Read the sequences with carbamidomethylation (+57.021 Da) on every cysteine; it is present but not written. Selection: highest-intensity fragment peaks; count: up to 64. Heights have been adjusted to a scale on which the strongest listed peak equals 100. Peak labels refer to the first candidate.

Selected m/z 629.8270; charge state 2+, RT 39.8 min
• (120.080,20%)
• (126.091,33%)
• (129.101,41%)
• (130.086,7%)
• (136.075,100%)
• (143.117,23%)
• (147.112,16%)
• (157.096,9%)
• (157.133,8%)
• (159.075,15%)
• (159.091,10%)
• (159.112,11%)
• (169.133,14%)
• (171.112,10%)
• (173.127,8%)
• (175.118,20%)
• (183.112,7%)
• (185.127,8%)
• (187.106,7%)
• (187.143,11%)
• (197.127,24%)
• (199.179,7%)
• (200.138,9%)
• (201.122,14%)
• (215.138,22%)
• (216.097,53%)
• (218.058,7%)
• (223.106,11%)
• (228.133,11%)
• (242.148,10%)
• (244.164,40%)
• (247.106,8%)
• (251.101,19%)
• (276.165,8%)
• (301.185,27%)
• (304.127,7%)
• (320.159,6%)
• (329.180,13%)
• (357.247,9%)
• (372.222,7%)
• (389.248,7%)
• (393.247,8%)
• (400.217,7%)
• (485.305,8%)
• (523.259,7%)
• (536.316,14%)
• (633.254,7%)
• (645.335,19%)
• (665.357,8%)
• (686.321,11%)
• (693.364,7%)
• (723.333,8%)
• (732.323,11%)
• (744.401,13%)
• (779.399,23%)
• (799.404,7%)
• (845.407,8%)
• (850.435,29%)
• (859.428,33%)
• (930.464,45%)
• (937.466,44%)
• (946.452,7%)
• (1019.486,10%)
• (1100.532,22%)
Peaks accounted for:
y1 +K 147.112
y2 +P 244.164
y3 +L 357.247
y5 +GA 485.305
y6 +C 645.335
y7 +V 744.401
y8 +D 859.428
y9 +A 930.464
b2 +TG 159.075
b3 +G 216.097
b4 +L 329.180
b5 +A 400.217
y1-H2O 129.101
y1-NH3 130.086
a4 301.185
a5 372.222
GGL internal 228.133
GLA internal 242.148
Putative IDs:
* TGGLADVCGALPK	99%
Mods: only the fixed ones
Bonds covered: 10 of 12
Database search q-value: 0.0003
Measured neutral mass: 1257.639 Da
Residues the ladder does not order: T1-G2, G9-A10
Apparently also in the isolation window: GVYSANEFLTR, 2+, precursor 628.82. Ions: b2 157.096, y1 175.118, y2 276.165, b3 320.159, y3 389.248, y4 536.316, y5 665.357, y6 779.399, y7 850.435, y8 937.466, y9 1100.532

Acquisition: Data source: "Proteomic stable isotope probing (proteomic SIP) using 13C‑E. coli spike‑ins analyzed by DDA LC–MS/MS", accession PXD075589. Recorded for this sample: organism: mouse gut microbiome with Escherichia coli spike-in; material: feces peptides spiked with E. coli peptides; treatment: 13C-labeled E. coli peptide spike-in; dose: 50 atom% 13C. Digestion protease: trypsin. Peptides were fragmented with HCD and the spectra were recorded on Orbitrap Fusion.